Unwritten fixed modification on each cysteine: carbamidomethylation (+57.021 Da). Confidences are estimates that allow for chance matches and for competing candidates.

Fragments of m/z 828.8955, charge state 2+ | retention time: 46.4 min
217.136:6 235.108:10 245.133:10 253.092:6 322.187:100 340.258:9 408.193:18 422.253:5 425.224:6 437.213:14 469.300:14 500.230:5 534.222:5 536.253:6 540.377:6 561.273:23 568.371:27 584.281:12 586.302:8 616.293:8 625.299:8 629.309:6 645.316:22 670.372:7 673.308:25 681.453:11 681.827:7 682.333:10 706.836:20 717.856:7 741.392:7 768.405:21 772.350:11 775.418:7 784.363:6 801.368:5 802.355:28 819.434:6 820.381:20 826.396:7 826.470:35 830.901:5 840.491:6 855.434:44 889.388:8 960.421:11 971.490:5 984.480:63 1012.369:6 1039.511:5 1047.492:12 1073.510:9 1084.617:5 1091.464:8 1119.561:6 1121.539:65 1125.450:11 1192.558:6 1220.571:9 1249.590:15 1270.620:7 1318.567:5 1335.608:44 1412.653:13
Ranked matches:
1) LMYQHESALFDFR: high
Modified residues: none; Calculated monoisotopic mass: 1655.7766 Da; Mass error: -0.1 ppm; Matched intensity: 68%; Source protein: Vacuolar protein sorting-associated protein 45 homolog (VPS45, O49048); Measured neutral mass: 1655.776 Da
Marked peaks:
217.136,a2
245.133,b2
322.187,y2
408.193,b3
437.213,y3
536.253,b4
561.273,y9++
584.281,y4
616.293,y10-H2O++
625.299,y10++
645.316,a5
673.308,b5
706.836,y11++
768.405,y6
772.350,y12++
802.355,b6
820.381,parent-NH3++
855.434,y7
889.388,b7
960.421,b8
984.480,y8
1073.510,b9
1121.539,y9
1220.571,b10
1249.590,y10
1318.567,b11-NH3
1335.608,b11
1412.653,y11

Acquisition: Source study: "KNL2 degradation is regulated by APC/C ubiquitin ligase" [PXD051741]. Derived from Arabidopsis thaliana. Sample conditions: extract: IgG bead affinity purification, in-gel tryptic digest. The digest was prepared with trypsin. Note that the instrument was maXis.